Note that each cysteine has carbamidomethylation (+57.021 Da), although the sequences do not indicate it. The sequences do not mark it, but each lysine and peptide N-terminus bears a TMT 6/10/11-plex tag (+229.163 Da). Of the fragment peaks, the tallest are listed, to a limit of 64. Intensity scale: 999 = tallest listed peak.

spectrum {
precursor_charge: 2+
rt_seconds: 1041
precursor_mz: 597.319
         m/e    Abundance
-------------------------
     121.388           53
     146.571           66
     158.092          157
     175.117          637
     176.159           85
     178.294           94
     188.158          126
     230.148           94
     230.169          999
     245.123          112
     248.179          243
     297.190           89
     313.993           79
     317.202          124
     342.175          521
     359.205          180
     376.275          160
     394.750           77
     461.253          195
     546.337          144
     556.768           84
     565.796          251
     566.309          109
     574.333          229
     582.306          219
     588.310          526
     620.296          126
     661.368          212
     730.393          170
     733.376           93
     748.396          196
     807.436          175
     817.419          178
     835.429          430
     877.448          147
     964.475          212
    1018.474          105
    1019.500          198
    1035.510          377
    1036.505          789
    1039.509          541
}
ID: SGSISSSPSR (prob. 99%)
Protein match: Delta(14)-sterol reductase LBR (Lbr, Q3U9G9) | Protein positions: 65-74 | Order not fixed by the main ion series: G2-S3, P8-S9
Peaks accounted for: 158.092: y1-NH3, 175.117: y1, 230.169: tag ion, 245.123: y2-NH3, 317.202: b1, 342.175: y3-NH3, 359.205: y3, 461.253: b3, 546.337: a4, 574.333: b4, 588.310: p-H2O^2, 620.296: y6, 661.368: b5, 730.393: b6-H2O, 733.376: y7, 748.396: b6, 807.436: a7, 817.419: b7-H2O, 835.429: b7, 877.448: y9, 1019.500: b9

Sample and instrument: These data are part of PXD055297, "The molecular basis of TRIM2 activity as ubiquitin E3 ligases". Species listed for the study: Homo sapiens and Mus musculus. Experimental condition: method: TMT isobaric labelling, high pH reversed-phase fractionation, nanoLC-MS/MS DDA; fraction: fraction 7. Proteins were subjected to digestion with trypsin. For these spectra the fragmentation method was HCD.